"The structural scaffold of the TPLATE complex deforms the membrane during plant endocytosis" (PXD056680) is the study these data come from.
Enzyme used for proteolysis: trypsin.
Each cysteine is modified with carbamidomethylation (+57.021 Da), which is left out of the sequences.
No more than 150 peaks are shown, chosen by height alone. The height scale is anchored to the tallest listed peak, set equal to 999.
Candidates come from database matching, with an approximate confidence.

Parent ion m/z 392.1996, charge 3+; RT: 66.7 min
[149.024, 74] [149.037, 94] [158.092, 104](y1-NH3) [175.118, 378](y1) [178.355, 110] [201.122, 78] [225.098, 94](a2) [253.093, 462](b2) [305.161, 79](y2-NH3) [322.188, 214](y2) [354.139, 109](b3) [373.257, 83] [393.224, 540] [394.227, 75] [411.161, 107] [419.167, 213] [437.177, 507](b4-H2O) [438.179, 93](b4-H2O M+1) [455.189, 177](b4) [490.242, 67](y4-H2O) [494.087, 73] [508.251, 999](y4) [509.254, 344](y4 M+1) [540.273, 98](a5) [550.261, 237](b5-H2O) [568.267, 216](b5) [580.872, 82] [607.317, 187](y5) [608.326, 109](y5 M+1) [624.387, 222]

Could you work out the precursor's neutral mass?
1173.577 Da. Working: subtract the proton mass 1.00728 from the m/z, then multiply by 3.

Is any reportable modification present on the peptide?
No modifications to list.

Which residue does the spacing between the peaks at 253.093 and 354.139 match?
The gap is 101.046, which matches threonine (T), residue mass 101.048.

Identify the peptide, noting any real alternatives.
* DHTTLVDAFR (99%)

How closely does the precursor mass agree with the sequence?
Referenced to the computed m/z of 392.1999, the error is -0.7 ppm.

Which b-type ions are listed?
b2, b3, b4 and b5.